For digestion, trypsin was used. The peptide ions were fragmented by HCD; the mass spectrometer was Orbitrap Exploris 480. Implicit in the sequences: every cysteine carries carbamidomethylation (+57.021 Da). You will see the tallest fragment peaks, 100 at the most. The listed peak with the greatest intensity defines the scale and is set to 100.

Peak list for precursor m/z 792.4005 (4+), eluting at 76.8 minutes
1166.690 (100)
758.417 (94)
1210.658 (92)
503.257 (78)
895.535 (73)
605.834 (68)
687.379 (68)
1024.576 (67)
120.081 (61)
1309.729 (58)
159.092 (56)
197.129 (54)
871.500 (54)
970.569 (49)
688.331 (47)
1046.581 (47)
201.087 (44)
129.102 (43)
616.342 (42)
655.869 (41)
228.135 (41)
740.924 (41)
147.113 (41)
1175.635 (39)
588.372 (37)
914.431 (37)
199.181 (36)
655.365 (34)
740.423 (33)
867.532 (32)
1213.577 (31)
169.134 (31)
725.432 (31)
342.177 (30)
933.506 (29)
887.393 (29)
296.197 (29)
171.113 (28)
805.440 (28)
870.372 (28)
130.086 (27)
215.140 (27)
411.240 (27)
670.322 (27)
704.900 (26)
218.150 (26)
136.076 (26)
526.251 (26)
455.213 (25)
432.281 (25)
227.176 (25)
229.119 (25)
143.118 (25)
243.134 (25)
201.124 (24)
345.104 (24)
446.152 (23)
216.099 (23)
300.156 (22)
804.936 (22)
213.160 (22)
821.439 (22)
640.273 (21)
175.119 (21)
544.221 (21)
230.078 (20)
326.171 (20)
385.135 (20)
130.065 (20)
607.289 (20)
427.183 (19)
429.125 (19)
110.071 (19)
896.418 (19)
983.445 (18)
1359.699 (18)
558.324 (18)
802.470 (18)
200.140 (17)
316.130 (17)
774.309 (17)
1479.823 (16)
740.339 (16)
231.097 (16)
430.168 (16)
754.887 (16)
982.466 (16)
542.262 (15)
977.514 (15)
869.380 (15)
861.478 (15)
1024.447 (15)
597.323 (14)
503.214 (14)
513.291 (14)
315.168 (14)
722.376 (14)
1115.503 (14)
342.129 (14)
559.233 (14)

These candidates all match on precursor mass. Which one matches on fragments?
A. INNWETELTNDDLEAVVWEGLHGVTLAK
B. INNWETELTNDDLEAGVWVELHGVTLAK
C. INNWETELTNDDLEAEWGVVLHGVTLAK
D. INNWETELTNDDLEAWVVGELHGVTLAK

It's A: INNWETELTNDDLEAVVWEGLHGVTLAK. Ion types: b and y; matched: 19 for A, 13 for B, 13 for C and 14 for D.

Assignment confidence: confident
Identified fragments: immonium H 110.071, y_1-H2O 129.102, y_1-NH3 130.086, y_1 147.113, immonium W 159.092, a_2 200.140, y_2-NH3 201.124, y_2 218.150, b_2 228.135, int EAV 300.156, b_3 342.177, int NDD 345.104, y_4 432.281, int TNDD 446.152, y_6 588.372, y_11-NH3(2+) 597.323, y_11(2+) 605.834, b_5-NH3 640.273, y_12(2+) 655.365, y_12(2+)+i 655.869, y_13(2+) 704.900, y_7 725.432, b_6-H2O 740.339, y_14(2+) 740.423, y_14(2+)+i 740.924, y_15(2+) 804.936, y_15(2+)+i 805.440, y_16(2+) 861.478, b_7-H2O 869.380, b_7-NH3 870.372, b_7 887.393, y_9 895.535, b_8-H2O 982.466, b_8-NH3 983.445, y_10 1024.576, y_11 1210.658, y_12 1309.729, y_14 1479.823